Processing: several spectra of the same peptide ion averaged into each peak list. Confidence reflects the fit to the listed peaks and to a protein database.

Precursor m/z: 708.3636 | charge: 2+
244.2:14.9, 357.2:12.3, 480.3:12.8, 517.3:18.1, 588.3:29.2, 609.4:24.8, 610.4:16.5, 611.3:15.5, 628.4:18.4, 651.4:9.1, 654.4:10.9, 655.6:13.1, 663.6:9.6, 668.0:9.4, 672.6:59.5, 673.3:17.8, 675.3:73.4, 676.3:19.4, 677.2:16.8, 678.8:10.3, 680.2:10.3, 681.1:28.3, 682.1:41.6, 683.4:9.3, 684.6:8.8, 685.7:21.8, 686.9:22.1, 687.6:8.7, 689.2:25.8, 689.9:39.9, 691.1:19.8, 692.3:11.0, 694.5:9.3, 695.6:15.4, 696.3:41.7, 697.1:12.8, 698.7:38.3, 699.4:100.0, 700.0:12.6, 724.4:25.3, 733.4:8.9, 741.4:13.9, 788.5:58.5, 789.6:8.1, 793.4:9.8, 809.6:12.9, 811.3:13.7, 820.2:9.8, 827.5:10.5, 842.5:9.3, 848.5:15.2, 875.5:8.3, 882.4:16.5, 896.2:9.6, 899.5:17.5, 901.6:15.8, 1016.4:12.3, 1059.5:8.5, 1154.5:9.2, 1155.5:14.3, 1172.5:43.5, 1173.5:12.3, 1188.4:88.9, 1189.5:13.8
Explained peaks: 244.2 = y2; 357.2 = y3; 517.3 = y4; 588.3 = y5; 628.4 = b6; 651.4 = y12 2+; 675.3 = y6; 676.3 = y6 13C; 699.4 = p-H2O 2+; 724.4 = b7-NH3; 741.4 = b7; 788.5 = y7; 789.6 = y7 13C; 811.3 = b8-NH3; 882.4 = b9-NH3; 899.5 = b9; 901.6 = y8; 1016.4 = y9; 1059.5 = b10; 1154.5 = b11-H2O; 1155.5 = b11-NH3; 1172.5 = b11; 1173.5 = b11 13C; 1188.4 = y11; 1189.5 = y11 13C
Peptide: NIGDDILSAC[Carbamidomethyl]IPK
Conf.: confident, 99%
PTMs: carbamidomethylation on C10
Elemental formula: C60H102N16O21S
Bonds covered: 10 of 12
Protein match: Protein atp11, mitochondrial (atp11, P87127)
Position in protein: 131-143
Protein's organism: Schizosaccharomyces pombe
Residues the ladder does not order: G3-D4, P12-K13

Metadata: Species: Schizosaccharomyces pombe. Fragmentation mode: CID. Fragment m/z values are accurate only to about 0.5.